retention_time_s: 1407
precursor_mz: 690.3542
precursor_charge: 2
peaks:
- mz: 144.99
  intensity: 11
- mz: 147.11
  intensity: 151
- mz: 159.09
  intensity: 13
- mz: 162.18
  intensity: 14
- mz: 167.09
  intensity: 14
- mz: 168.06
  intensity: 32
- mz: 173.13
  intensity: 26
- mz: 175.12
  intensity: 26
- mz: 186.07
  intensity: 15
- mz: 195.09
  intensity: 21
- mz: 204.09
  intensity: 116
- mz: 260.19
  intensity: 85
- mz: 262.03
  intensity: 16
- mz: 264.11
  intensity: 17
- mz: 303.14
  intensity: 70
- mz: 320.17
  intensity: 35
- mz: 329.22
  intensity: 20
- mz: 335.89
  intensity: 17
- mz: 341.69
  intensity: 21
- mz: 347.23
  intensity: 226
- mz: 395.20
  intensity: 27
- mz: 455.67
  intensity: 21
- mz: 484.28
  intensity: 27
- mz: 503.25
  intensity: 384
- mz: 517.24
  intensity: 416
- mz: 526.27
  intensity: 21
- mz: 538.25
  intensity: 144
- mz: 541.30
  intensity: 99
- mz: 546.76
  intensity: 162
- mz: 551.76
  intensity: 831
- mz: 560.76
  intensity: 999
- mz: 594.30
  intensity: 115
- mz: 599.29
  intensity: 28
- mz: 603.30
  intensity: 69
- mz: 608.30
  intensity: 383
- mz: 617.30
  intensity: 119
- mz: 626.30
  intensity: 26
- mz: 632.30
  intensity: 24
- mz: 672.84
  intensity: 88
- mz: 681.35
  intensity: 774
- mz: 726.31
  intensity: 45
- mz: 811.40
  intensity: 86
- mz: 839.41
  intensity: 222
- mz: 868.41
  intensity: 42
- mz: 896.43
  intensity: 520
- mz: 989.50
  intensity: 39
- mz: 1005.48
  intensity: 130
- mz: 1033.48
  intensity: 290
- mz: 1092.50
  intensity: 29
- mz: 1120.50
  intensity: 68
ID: YRENYLGHSIK
Probability: 99%
Molecular formula: C62H94N18O18
Calculated monoisotopic mass: 1378.6993 Da
Precursor mass error: -4.0 ppm
Explained intensity: 78%
Bond coverage: 7 of 10
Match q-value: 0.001
From protein: (thale cress) hypothetical protein (At3g52220, A0A384L4L6)
Protein positions: 26-36
Organism: Arabidopsis thaliana
Measured neutral mass: 1378.694 Da
Peak assignments:
y1: 147.11
int. GH-CO: 167.09
int. GH: 195.09
y2: 260.19
b2-NH3: 303.14
b2: 320.17
y3-H2O: 329.22
y3: 347.23
int. LGHS: 395.20
y4: 484.28
b8²⁺: 517.24
y5: 541.30
b9-H2O²⁺: 551.76
b9²⁺: 560.76
b10-H2O²⁺: 608.30
b10²⁺: 617.30
prec-H2O²⁺: 681.35
b5: 726.31
b6: 839.41
b7: 896.43
a8: 1005.48
b8: 1033.48
b9: 1120.50

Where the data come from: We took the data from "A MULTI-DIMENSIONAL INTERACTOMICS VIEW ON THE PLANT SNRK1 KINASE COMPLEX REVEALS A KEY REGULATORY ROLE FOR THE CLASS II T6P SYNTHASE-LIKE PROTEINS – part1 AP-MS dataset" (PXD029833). The specimen is from Arabidopsis thaliana. Protease for the digest: trypsin.